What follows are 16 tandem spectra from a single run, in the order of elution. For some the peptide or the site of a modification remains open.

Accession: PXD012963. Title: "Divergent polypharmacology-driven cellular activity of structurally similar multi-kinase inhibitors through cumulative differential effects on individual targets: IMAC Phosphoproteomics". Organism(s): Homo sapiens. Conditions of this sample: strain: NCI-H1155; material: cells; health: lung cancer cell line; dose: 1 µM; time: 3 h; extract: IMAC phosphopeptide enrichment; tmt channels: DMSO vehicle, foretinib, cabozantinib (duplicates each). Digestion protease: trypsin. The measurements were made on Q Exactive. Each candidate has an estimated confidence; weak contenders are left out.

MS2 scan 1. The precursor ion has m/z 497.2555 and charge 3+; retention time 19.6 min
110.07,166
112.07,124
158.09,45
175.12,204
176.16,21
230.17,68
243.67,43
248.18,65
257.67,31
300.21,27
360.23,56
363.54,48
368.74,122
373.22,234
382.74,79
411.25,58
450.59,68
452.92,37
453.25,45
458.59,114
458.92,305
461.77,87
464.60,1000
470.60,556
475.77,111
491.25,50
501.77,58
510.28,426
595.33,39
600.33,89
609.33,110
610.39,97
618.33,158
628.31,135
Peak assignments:
y1 175.12
y3 373.22
b2²⁺ 257.67
b4²⁺ 382.74
b5²⁺ 411.25
b6²⁺ 475.77
y1-NH3 158.09
y6-H3PO4 628.31
b3-NH3 610.39
b7-H3PO4²⁺ 510.28
b9-H3PO4²⁺ 609.33
precursor-H3PO4³⁺ 464.60
precursor-H2O³⁺ 491.25
imm H 110.07
cleaved tag 230.17
Matches:
- (+229.16)-RQLHGES(+79.97)PTR (confidence 99%)
Error: +3.0 ppm
Observed mass: 1488.745 Da

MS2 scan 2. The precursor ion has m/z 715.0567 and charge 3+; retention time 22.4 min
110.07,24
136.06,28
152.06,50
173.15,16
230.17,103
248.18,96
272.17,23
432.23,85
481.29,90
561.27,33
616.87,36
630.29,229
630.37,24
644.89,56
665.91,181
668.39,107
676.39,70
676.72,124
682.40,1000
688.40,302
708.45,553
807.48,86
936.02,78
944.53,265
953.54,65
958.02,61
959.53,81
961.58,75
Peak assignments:
y6 961.58
y6²⁺ 481.29
y8²⁺ 708.45
b2 432.23
b3 561.27
y10-H3PO4²⁺ 807.48
b4-H3PO4 630.29
precursor-H3PO4³⁺ 682.40
cleaved tag 230.17
Matches:
- (+229.16)-SDES(+79.97)PK(+229.16)PGK(+229.16)FQR (confidence 90%)
Error: +1.8 ppm
Observed mass: 2142.148 Da

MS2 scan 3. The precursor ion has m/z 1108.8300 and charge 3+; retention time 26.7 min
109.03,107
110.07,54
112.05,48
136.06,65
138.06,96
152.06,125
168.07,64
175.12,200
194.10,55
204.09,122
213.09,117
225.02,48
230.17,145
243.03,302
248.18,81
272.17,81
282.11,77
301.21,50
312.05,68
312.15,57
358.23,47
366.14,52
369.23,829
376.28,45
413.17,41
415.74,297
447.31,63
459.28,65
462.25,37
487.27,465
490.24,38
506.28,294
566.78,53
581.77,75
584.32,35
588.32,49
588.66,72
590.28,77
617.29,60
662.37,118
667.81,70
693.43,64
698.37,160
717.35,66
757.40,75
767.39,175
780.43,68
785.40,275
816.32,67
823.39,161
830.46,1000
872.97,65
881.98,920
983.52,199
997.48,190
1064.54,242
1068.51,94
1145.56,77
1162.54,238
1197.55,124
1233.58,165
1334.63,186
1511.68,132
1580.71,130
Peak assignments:
y1 175.12
y2 272.17
y3 369.23
y4 506.28
y6 662.37
y8 830.46
y8²⁺ 415.74
b1 301.21
b2 358.23
b3 487.27
b4 584.32
b5 698.37
b6 785.40
b8 997.48
b9 1068.51
b10 1197.55
b13 1511.68
y5-NH3 588.32
b6-H2O 767.39
b14-H3PO4 1580.71
a3 459.28
a6 757.40
int PD 213.09
int PDV 312.15
int PDAE 413.17
int PAGVH 462.25
imm H 110.07
cleaved tag 230.17
Matches:
- [+229.1629]-AGEPNSPDAEEANS[+79.9663]PDVTAGC[+58.0055]DPAGVHPPR (confidence 75%)
- [+229.1629]-AGEPNSPDAEEANSPDVT[+79.9663]AGC[+58.0055]DPAGVHPPR (confidence 10%)
Observed mass: 3323.468 Da

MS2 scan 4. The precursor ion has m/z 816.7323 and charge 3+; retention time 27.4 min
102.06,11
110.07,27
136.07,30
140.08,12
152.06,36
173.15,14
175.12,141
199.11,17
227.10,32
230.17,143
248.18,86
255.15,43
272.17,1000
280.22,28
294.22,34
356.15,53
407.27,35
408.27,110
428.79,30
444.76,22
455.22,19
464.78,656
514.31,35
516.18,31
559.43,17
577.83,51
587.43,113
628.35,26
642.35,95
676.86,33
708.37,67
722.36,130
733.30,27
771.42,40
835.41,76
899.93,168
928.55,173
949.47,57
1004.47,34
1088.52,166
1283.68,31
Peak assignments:
y1 175.12
y2 272.17
y8 1004.47
b1 587.43
b1²⁺ 294.22
b3²⁺ 407.27
b4 928.55
b4²⁺ 464.78
b6²⁺ 577.83
b7 1283.68
b7²⁺ 642.35
y2-NH3 255.15
int PE-CO 199.11
int PE 227.10
int PEE 356.15
int PEEV 455.22
imm E 102.06
cleaved tag 230.17
Matches:
- [+229.1629]-K[+229.1629]PEDPEEC[+58.0055]PEEVYDPR (confidence 90%)
Observed mass: 2447.175 Da

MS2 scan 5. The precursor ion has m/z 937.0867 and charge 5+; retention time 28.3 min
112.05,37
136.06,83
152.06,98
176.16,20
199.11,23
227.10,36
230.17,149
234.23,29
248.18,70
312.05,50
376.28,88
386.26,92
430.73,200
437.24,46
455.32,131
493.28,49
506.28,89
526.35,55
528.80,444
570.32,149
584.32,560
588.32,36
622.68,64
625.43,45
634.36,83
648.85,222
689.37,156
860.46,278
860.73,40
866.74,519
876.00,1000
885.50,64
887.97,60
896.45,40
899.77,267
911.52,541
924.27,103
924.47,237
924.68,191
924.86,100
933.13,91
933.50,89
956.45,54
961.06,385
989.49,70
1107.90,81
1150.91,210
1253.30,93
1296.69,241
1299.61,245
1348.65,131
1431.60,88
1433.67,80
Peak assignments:
y1 376.28
y3 634.36
y5 860.46
y5²⁺ 430.73
y6 989.49
y9 1296.69
y9²⁺ 648.85
y11²⁺ 876.00
y12²⁺ 911.52
y13²⁺ 961.06
b3 588.32
b4 689.37
b6 885.50
int TP 199.11
int EP 227.10
int PK(+229.16) 455.32
int APK(+229.16) 526.35
int VAPK(+229.16) 625.43
cleaved tag 230.17
Matches:
- (+229.16)-ETQTPVM(+15.99)AQPK(+229.16)EDEEEDDDVVAPK(+229.16)PPIEPEEEK(+229.16) (confidence 90%)
Error: +6.6 ppm
Observed mass: 4680.397 Da

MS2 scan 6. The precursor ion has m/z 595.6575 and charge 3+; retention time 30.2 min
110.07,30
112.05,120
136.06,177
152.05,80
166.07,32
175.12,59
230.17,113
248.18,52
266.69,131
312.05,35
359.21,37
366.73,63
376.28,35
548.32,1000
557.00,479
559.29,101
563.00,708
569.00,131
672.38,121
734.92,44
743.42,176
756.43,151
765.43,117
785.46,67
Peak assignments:
y1 175.12
y2²⁺ 266.69
y4²⁺ 366.73
b1 359.21
b3 559.29
b4 672.38
b5 785.46
precursor-H3PO4³⁺ 563.00
cleaved tag 230.17
Matches:
- (+229.16)-EAELLTS(+79.97)AEK(+229.16)R (confidence 75%)
- (+229.16)-EAELLT(+79.97)SAEK(+229.16)R (confidence 25%)
Observed mass: 1783.951 Da

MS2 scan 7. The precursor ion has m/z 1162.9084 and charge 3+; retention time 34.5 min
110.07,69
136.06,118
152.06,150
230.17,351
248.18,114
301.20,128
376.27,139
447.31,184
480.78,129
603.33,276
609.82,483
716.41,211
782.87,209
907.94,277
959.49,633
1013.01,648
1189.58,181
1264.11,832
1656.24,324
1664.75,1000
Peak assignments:
y1 376.27
y2 447.31
y6²⁺ 480.78
y8²⁺ 609.82
b1 301.20
b4 603.33
b5 716.41
b7 959.49
b9 1189.58
imm H 110.07
cleaved tag 230.17
Matches:
- [+229.1629]-ASTNIQDTEGNTPLHLAC[+58.0055]DEERVEEAK[+229.1629] (confidence 90%)
Observed mass: 3485.703 Da

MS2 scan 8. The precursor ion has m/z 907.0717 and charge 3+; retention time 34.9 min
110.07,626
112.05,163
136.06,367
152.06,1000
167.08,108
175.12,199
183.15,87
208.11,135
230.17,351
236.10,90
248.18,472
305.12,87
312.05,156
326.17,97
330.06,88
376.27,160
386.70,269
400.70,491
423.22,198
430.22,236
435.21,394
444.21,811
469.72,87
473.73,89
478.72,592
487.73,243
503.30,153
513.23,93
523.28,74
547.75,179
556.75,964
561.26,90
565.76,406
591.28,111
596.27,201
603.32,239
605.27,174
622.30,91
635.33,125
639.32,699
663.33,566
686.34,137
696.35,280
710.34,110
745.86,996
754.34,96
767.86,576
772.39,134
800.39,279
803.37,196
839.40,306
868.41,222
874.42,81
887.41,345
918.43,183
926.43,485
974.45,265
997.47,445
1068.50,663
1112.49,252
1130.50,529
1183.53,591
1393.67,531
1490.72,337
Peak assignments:
y1 175.12
y5 639.32
y7 839.40
y8 926.43
y9 997.47
y10 1068.50
y11 1183.53
y13 1393.67
y14 1490.72
y14²⁺ 745.86
b3 503.30
y5-NH3 622.30
int PID 326.17
int PPID 423.22
imm H 110.07
cleaved tag 230.17
Matches:
- [+229.1629]-TATC[+58.0055]HS[+79.9663]SSSPPIDAASAEPYGFR (confidence 45%)
- [+229.1629]-TATC[+58.0055]HSSSS[+79.9663]PPIDAASAEPYGFR (confidence 25%)
- [+229.1629]-TATC[+58.0055]HSS[+79.9663]SSPPIDAASAEPYGFR (confidence 10%)
Observed mass: 2718.193 Da

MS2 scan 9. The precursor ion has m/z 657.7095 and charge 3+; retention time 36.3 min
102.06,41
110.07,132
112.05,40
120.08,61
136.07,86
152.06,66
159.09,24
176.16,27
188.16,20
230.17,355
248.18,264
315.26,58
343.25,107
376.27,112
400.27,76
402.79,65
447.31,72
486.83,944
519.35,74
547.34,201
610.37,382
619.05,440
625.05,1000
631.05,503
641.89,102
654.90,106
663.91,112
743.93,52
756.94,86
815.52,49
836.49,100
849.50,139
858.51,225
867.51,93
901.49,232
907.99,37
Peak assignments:
y1 376.27
y2 447.31
y3²⁺ 402.79
y5²⁺ 486.83
b1 343.25
b2 400.27
b3 547.34
y9-H3PO4²⁺ 663.91
b7-H3PO4 901.49
a1 315.26
a3 519.35
precursor-H3PO4³⁺ 625.05
imm F 120.08
cleaved tag 230.17
Matches:
- (+229.16)-IGFPSTS(+79.97)PAK(+229.16)AK(+229.16) (confidence 65%)
- (+229.16)-IGFPS(+79.97)TSPAK(+229.16)AK(+229.16) (confidence 20%)
- (+229.16)-IGFPST(+79.97)SPAK(+229.16)AK(+229.16) (confidence 15%)
Observed mass: 1970.107 Da

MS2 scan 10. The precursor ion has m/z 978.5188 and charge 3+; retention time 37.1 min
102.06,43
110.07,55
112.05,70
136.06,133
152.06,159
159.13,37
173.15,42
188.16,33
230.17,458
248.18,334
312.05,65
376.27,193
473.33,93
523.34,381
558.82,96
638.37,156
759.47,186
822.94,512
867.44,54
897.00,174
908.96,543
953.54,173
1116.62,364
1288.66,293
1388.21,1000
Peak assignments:
y1 376.27
y2 523.34
y3 638.37
y5 867.44
b3 759.47
b6 1116.62
b6²⁺ 558.82
b8 1288.66
b10²⁺ 897.00
b11²⁺ 953.54
imm E 102.06
cleaved tag 230.17
Matches:
- [+229.1629]-GK[+229.1629]DIEDGDK[+229.1629]FIC[+58.0055]NDDFK[+229.1629] (confidence 90%)
Observed mass: 2932.535 Da

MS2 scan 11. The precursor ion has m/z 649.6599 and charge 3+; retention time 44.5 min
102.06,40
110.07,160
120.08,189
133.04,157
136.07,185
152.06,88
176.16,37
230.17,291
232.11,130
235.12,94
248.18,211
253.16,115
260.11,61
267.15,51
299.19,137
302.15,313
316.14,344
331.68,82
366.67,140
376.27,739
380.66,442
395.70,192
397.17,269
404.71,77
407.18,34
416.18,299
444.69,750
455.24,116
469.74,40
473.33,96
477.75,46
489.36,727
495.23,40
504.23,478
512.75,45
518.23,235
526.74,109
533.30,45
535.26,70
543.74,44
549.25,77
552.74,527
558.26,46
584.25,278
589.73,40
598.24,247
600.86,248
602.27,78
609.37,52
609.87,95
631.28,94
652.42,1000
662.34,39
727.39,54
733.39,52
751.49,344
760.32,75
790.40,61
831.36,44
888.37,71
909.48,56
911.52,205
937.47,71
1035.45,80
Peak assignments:
y1 376.27
y2 489.36
y3 652.42
y4 751.49
b1 397.17
b3 631.28
b3²⁺ 316.14
b4 760.32
b4²⁺ 380.66
b5 831.36
b5²⁺ 416.18
b6 888.37
b6²⁺ 444.69
b7 1035.45
b7²⁺ 518.23
b3-H3PO4 533.30
b3-H3PO4²⁺ 267.15
b4-H3PO4 662.34
b4-H3PO4²⁺ 331.68
b5-H3PO4 733.39
b5-H2O²⁺ 407.18
b6-H3PO4 790.40
b6-H3PO4²⁺ 395.70
b7-H3PO4 937.47
b8-H2O²⁺ 589.73
imm E 102.06
imm H 110.07
imm F 120.08
imm Y 136.07
cleaved tag 230.17
Matches:
- [+229.1629]-S[+79.9663]PHEAGFC[+58.0055]VYLK[+229.1629] (confidence 90%)
Observed mass: 1945.958 Da

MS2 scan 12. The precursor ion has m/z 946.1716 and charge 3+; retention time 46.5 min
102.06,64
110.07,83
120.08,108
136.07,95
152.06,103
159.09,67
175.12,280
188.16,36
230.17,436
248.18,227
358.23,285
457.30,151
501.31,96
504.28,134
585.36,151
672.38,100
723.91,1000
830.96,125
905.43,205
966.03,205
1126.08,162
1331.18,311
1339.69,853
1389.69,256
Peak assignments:
y1 175.12
y4 504.28
y8 905.43
y11²⁺ 723.91
y13²⁺ 830.96
b1 358.23
b2 457.30
b3 585.36
b4 672.38
imm E 102.06
cleaved tag 230.17
Matches:
- [+229.1629]-QVQSLTC[+58.0055]EVDALK[+229.1629]GTNESLER (confidence 90%)
Observed mass: 2835.493 Da

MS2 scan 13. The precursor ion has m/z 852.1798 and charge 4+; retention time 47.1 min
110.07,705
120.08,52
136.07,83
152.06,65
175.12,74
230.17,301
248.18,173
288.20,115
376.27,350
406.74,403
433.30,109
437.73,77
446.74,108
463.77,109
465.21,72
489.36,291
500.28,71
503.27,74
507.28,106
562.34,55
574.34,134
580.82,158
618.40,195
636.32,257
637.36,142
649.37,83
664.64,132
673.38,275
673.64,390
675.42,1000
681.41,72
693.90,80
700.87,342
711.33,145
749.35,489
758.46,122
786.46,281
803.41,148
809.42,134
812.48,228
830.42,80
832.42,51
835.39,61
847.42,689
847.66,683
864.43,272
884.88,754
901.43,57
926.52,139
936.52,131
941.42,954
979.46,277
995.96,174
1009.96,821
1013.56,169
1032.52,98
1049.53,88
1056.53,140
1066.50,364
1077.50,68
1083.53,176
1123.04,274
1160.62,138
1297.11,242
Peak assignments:
y1 376.27
y2 489.36
y3 618.40
y4 675.42
y5 812.48
y5²⁺ 406.74
y6²⁺ 463.77
y7 1013.56
y7²⁺ 507.28
y8 1160.62
y8²⁺ 580.82
y9²⁺ 637.36
y10²⁺ 693.90
b4 636.32
b6 864.43
b7 979.46
imm H 110.07
imm F 120.08
cleaved tag 230.17
Matches:
- [+229.1629]-FSGDLDDQTC[+58.0055]REDLHILFSNHGEIK[+229.1629] (confidence 90%)
Observed mass: 3404.690 Da

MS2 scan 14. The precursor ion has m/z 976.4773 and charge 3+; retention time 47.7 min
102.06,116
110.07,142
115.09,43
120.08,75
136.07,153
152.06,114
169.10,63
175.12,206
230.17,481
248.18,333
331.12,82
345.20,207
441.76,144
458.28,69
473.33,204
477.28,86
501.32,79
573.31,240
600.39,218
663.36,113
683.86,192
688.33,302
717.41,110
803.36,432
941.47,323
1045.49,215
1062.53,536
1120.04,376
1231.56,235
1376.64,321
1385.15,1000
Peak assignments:
y1 175.12
y6 663.36
b1 345.20
b2 458.28
b3 573.31
b4 688.33
b5 803.36
b7 1045.49
b9 1231.56
imm E 102.06
imm F 120.08
cleaved tag 230.17
Matches:
- [+229.1629]-DIDDDLEGEVTEEC[+58.0055]GK[+229.1629]FGAVNR (confidence 90%)
Observed mass: 2926.410 Da

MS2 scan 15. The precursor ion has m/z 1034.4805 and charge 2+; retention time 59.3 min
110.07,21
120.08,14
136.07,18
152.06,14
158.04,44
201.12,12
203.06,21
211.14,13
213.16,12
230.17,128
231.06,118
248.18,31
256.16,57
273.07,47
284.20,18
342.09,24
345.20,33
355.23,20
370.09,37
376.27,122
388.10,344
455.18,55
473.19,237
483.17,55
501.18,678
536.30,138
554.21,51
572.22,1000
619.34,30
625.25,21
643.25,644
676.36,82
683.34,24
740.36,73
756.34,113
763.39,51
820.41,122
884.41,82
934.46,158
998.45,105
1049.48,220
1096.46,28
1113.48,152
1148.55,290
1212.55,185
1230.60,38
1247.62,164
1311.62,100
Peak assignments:
y1 376.27
b1 158.04
b2 273.07
b3 388.10
b4 501.18
b5 572.22
b6 643.25
b7 756.34
y8-H2O 1096.46
b3-H2O 370.09
b4-H2O 483.17
b5-H2O 554.21
b6-H2O 625.25
a4 473.19
int DD-CO 203.06
int LV 213.16
int DD 231.06
int IAA 256.16
int ALV 284.20
int AALV 355.23
cleaved tag 230.17
Matches:
- [+42.0106]-DDDIAALVVDNGSGM[+15.9949]C[+58.0055]K[+229.1629] (confidence 90%)
Observed mass: 2066.946 Da

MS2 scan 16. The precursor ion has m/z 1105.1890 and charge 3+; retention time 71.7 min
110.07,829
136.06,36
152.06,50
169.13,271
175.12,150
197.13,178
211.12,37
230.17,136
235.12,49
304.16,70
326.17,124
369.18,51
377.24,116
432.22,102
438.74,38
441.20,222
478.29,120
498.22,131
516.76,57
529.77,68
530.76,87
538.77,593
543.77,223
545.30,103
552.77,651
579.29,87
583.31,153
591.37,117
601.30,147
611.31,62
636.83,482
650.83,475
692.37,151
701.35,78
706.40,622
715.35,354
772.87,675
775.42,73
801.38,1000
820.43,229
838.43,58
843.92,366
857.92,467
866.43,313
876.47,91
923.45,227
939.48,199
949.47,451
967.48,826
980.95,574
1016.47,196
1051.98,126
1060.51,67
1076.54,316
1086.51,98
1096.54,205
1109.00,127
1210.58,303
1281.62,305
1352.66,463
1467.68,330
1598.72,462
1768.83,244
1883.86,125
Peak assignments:
y1 175.12
y2 304.16
y3 432.22
y4 545.30
y5 692.37
y6 820.43
y7 949.47
y8 1096.54
y9 1210.58
y10 1281.62
y11 1352.66
y12 1467.68
y13 1598.72
y15 1768.83
y16 1883.86
b1 377.24
b2 478.29
b3 591.37
b4 706.40
int PVE 326.17
int PVED 441.20
int PVEDG 498.22
imm H 110.07
cleaved tag 230.17
Matches:
- [+229.1629]-FTLDC[+58.0055]THPVEDGIMDAANFEQFLQER (confidence 90%)
Observed mass: 3312.545 Da